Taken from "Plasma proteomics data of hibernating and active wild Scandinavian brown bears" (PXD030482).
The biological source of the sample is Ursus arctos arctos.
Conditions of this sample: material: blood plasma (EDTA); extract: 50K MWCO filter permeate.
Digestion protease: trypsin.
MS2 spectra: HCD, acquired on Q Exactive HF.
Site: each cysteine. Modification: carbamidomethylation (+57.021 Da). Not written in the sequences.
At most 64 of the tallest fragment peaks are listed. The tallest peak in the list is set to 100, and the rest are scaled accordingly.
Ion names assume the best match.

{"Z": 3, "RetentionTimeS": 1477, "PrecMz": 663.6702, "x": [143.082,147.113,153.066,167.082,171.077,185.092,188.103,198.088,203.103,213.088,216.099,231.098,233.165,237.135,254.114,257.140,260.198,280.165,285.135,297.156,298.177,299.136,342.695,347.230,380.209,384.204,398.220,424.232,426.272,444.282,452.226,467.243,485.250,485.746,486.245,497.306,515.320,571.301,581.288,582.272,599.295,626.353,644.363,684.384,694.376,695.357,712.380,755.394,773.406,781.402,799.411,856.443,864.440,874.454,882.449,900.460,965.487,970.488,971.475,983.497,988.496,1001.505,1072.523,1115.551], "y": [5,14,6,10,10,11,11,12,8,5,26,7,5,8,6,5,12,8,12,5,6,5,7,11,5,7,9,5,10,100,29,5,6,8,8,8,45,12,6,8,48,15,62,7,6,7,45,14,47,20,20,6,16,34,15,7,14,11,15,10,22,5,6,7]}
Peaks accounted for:
m/z 147.11: y1
m/z 167.08: PS-18 internal
m/z 185.09: PS internal
m/z 188.10: a2
m/z 198.09: b2-18
m/z 203.10: TT internal
m/z 213.09: TE-18 internal
m/z 216.10: b2
m/z 231.10: TE internal
m/z 237.14: VH internal
m/z 257.14: HF-28 internal
m/z 260.20: y2
m/z 280.17: PSL-18 internal
m/z 285.14: HF internal
m/z 297.16: b3-18
m/z 298.18: PSL internal
m/z 347.23: y3
m/z 384.20: VHF internal
m/z 398.22: HFI internal
m/z 424.23: a4
m/z 426.27: y4-18
m/z 444.28: y4
m/z 452.23: b4
m/z 485.25: TVHF internal
m/z 485.75: y9-18^2+
m/z 486.25: y9-18^2+ isotope
m/z 497.31: y5-18
m/z 515.32: y5
m/z 571.30: a5
m/z 581.29: b5-18
m/z 582.27: b5-17
m/z 599.30: b5
m/z 626.35: y6-18
m/z 644.36: y6
m/z 684.38: a6
m/z 695.36: b6-17
m/z 712.38: b6
m/z 755.39: y7-18
m/z 773.41: y7
m/z 781.40: b7-18
m/z 799.41: b7
m/z 856.44: y8-18
m/z 874.45: y8
m/z 882.45: b8-18
m/z 900.46: b8
m/z 970.49: y9-18
m/z 971.48: y9-17
m/z 983.50: b9-18
m/z 988.50: y9
m/z 1001.51: b9
m/z 1072.52: y10-17
m/z 1115.55: b10
Candidate: NTVHFISTTNTEEAPSLK
Est. probability: 99%
Mods: none | Precursor error: +1.9 ppm | Backbone bonds with an ion: 15 of 17 | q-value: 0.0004 | Neutral mass: 1987.989 Da | Order not fixed by the main ion series: N1-T2, V3-H4